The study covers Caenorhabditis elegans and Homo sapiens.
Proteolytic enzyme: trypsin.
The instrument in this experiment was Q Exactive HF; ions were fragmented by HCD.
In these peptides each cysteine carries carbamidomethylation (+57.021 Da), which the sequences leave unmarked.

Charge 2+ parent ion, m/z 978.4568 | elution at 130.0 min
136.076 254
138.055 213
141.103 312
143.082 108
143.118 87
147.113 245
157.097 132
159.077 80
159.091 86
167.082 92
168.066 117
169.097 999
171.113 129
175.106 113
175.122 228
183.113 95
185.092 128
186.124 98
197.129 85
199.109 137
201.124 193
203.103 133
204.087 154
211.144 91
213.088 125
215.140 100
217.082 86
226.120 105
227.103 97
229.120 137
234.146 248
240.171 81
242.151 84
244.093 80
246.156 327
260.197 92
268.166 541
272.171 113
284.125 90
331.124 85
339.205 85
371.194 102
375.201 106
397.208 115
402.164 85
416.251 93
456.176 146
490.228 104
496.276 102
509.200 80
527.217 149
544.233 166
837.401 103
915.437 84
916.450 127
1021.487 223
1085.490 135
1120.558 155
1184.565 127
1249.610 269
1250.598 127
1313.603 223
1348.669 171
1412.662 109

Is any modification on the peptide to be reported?
Yes. Mods: oxidation on M11.

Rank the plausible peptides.
AATDNAVEVTM[Oxidation]AYLDEAR
Chance of being right: 0.99

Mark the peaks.
136.076 (Imm-Y) | 143.082 (b2) | 175.122 (y1) | 226.120 (b3-H2O) | 246.156 (y2) | 331.124 (int TDN) | 375.201 (y3) | 402.164 (int ATDN) | 456.176 (b5-NH3) | 490.228 (y4) | 527.217 (b6-NH3) | 544.233 (b6) | 837.401 (y7) | 1085.490 (y9) | 1120.558 (y10-CH4SO) | 1184.565 (y10) | 1249.610 (y11-CH4SO) | 1313.603 (y11) | 1348.669 (y12-CH4SO) | 1412.662 (y12)